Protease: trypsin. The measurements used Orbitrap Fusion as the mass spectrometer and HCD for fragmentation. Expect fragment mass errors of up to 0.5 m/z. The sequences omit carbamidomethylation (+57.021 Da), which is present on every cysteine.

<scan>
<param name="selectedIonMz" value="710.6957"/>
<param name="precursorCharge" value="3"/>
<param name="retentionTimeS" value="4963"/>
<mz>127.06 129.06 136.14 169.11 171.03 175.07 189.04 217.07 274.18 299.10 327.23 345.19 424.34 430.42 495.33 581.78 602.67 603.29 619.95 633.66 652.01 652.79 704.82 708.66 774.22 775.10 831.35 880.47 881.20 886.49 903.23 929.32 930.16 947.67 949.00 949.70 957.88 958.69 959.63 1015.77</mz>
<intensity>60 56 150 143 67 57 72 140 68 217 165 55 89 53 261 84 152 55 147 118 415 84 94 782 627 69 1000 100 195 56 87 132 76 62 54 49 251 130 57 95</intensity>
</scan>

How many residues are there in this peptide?
Number of residues: 19.

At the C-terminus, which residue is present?
Arginine, i.e. R.

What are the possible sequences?
TDGPVNMLVVDFEAPDRVR
Confidence: confident

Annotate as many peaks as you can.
{"175.07": "y1", "189.04": "a2", "217.07": "b2", "430.42": "y3", "495.33": "y8 2+", "602.67": "y10 2+", "619.95": "y16 3+", "652.01": "y11 2+", "704.82": "parent-H2O 3+", "708.66": "y12 2+", "774.22": "y13 2+", "831.35": "y14 2+", "880.47": "y15 2+", "929.32": "y16 2+ or b17 2+", "957.88": "y17 2+"}

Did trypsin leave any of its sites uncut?
1 missed, following R17.

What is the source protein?
Hsp33-like chaperonin (TK0001_3923, A0A2N9AT57), residues 84 to 102 (shared; other genes: 2).

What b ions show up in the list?
b2.

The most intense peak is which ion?
The ion observed at m/z 831.35 is y14 2+. It represents the last 14 residues (NMLVVDFEAPDRVR), charge 2+.